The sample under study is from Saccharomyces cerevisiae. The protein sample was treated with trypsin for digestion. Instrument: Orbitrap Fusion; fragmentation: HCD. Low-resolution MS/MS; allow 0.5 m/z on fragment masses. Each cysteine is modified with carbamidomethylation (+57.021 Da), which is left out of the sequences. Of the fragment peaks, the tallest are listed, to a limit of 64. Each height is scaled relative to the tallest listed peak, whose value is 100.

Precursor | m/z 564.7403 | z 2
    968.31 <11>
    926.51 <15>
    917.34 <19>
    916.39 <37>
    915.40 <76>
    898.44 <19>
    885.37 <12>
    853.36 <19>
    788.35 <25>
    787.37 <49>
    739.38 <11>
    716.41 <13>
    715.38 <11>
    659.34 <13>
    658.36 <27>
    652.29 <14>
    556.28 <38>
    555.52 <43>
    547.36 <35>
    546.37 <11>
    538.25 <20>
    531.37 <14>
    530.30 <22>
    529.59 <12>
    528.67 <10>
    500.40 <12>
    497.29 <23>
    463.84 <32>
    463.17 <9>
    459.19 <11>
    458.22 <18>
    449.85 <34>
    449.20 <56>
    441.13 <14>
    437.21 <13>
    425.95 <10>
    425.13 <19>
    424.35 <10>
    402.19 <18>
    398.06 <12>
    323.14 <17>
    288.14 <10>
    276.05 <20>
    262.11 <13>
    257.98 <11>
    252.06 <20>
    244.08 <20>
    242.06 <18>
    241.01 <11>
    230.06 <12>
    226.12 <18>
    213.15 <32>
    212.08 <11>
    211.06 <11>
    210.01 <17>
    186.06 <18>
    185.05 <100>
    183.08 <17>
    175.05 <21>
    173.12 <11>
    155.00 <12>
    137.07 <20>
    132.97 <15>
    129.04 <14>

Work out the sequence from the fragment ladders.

The precursor sits at m/z 564.7403 with charge 2+, so the neutral mass is 1127.466 Da.

y-ion ladder, read starting at the C-terminus, from H2O plus a proton (19.018):
y1 175.05: +156.03 = R
y2 262.11: +87.06 = S
y3 425.13: +163.02 = Y
y4 538.25: +113.12 = L/I
y5 652.29: +114.04 = N
y6 739.38: +87.09 = S
y7 853.36: +113.98 = N
y8 968.31: +114.95 = D
Whole peptide (MH+) minus the last y ion: 160.16 = C(+57.02)

We match the spectrum to CDNSNLYSR, calculated mass 1127.467 Da. Note that the steps do not separate L from I.

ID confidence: 99%
Matched peaks:
555.52: precursor-H2O 2+
175.05: y1
276.05: b2
538.25: y4
244.08: y2-H2O
853.36: y7
425.13: y3
132.97: a1
652.29: y5
262.11: y2
739.38: y6
257.98: b2-H2O
968.31: y8